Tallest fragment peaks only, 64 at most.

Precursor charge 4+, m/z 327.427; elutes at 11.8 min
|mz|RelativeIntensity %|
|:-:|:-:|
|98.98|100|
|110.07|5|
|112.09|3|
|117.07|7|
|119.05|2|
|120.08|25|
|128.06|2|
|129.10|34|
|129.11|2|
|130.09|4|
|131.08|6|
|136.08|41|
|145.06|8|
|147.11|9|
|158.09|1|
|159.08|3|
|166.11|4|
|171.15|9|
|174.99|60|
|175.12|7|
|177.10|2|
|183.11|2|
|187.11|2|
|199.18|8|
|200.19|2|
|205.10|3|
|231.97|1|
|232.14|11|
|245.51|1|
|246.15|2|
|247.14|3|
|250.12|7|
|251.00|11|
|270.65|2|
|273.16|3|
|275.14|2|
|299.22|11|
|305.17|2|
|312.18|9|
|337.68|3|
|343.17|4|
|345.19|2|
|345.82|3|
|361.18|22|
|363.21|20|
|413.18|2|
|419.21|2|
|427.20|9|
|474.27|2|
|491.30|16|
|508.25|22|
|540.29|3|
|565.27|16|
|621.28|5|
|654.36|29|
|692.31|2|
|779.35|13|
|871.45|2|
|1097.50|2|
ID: KQVNYEVDRR, probability 0.90
Chemical formula: C55H91N19O18
Intensity explained: 15%
Measured neutral mass: 1305.679 Da
Residues the ladder does not order: K1-N4, V7-D8
Ion assignments: imm R-NH3 at 112.09; b(2)-H2O++ at 120.08; imm R at 129.11; imm Y at 136.08; y(1)-NH3 at 158.09; y(2)++ at 166.11; y(1) at 175.12; y(4)++ at 273.16; y(5)++ at 337.68; y(6)++ at 419.21

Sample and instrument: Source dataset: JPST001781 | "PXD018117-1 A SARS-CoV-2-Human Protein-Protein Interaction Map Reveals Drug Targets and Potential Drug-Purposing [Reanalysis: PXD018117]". Tagged SARS-CoV-2 proteins expressed in human cells, affinity purified with interacting host proteins, digested and analysed by LC-MS/MS on a Q Exactive Plus; results processed with MaxQuant. Protein cleavage by trypsin. Data acquired on Q Exactive Plus.